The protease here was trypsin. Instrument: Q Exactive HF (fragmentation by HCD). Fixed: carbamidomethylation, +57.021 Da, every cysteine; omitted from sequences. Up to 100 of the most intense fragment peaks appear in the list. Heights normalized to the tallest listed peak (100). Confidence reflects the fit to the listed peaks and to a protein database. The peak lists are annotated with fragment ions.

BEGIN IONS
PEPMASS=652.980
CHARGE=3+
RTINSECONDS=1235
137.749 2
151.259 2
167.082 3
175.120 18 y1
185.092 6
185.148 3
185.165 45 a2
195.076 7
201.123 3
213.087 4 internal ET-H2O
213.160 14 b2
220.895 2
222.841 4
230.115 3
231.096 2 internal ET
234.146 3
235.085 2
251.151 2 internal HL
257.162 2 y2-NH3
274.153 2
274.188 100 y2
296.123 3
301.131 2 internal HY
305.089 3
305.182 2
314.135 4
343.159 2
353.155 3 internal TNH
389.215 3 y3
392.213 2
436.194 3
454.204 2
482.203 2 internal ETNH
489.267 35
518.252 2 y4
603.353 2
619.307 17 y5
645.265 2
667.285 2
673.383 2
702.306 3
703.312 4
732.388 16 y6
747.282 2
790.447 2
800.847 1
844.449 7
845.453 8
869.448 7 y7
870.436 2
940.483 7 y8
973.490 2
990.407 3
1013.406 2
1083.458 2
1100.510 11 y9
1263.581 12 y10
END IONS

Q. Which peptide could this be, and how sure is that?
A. IVETNHYCAHLTEDVR
Probability: 0.99

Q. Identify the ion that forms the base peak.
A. The peak at m/z 274.188 belongs to y2, i.e. the last 2 residues (VR), charge 1+.

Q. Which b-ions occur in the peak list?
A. b2.